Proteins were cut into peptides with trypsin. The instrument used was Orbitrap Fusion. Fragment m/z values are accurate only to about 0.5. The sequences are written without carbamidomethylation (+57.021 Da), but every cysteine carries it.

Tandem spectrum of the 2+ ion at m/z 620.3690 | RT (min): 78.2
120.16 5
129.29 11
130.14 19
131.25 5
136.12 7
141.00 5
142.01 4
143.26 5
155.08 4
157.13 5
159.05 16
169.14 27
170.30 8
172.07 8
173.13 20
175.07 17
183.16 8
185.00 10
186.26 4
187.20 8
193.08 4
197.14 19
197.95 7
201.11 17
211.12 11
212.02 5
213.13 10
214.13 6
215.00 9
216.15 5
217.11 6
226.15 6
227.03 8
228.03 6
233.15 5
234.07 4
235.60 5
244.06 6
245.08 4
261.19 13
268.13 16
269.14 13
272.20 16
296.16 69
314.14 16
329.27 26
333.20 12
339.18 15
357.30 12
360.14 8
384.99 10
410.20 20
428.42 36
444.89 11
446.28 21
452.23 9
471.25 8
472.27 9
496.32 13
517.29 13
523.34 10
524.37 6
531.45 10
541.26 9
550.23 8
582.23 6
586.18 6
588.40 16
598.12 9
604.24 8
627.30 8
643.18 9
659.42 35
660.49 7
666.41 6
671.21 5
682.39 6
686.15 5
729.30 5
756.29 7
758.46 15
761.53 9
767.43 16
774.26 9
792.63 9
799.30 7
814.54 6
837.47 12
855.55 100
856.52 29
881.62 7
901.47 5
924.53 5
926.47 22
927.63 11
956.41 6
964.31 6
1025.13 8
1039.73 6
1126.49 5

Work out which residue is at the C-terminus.
Lysine [K].

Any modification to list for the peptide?
No, nothing to report.

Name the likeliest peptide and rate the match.
LSLAPVAAALGEK
Estimated probability: 99%

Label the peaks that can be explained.
- 855.55: y9
- 296.16: b3-H2O
- 428.42: y9(2+)
- 659.42: y7
- 856.52: y9+i
- 926.47: y10
- 446.28: y4
- 173.13: a2
- 130.14: y1-NH3
- 201.11: b2
- 314.14: b3
- 588.40: y6
- 758.46: y8
- 517.29: y5
- 333.20: y3
- 357.30: a4
- 837.47: y9-H2O
- 927.63: y10+i
- 183.16: b2-H2O
- 660.49: y7+i
- 1039.73: y11

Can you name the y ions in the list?
y3, y4, y5, y6, y7, y8, y9, y10 and y11.

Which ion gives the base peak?
The identity of the m/z 855.55 peak is y9: the last 9 residues (PVAAALGEK), charge 1+.